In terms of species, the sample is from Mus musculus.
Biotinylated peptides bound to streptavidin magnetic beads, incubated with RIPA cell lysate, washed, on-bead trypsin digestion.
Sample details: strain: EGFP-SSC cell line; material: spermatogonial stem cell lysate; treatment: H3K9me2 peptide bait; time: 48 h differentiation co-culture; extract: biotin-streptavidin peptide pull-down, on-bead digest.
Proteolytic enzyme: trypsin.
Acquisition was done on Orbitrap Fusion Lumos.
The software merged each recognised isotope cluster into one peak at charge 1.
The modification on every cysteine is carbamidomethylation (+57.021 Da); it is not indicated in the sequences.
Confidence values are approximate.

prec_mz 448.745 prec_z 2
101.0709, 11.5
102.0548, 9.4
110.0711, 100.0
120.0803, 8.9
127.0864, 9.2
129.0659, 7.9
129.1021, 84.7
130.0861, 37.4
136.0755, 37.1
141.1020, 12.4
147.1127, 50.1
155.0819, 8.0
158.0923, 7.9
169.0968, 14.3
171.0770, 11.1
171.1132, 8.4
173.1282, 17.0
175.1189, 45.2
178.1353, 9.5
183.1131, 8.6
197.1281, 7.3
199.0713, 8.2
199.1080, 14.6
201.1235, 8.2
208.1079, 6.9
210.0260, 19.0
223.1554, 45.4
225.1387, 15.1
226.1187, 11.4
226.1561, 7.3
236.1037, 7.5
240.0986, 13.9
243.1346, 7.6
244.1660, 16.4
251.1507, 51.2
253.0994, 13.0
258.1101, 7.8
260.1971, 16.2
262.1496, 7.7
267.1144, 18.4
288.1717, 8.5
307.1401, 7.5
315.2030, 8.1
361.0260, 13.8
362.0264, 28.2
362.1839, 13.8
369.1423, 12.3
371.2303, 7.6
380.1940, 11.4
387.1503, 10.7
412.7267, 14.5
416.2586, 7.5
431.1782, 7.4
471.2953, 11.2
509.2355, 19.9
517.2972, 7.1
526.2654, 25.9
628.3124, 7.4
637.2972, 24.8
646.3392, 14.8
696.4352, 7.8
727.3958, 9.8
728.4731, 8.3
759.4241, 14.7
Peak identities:
101.0709 → immonium Q
102.0548 → immonium E
110.0711 → immonium H
129.1021 → y1-H2O
130.0861 → y1-NH3
147.1127 → y1
223.1554 → a2
251.1507 → b2
260.1971 → y2
362.1839 → b3-H2O
369.1423 → internal EEQ-H2O
371.2303 → y3-NH3
380.1940 → b3
387.1503 → internal EEQ
509.2355 → b4
517.2972 → y4
637.2972 → b5
646.3392 → y5
759.4241 → y6
Plausible peptides:
1. HLEEQLK (confident, 99%)
Modified residues: none
Calculated mass: 895.4763 Da
Explained intensity: 49%
Backbone bonds with an ion: 6 of 6
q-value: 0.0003
Protein's organism: Mus musculus
Precursor neutral mass: 895.475 Da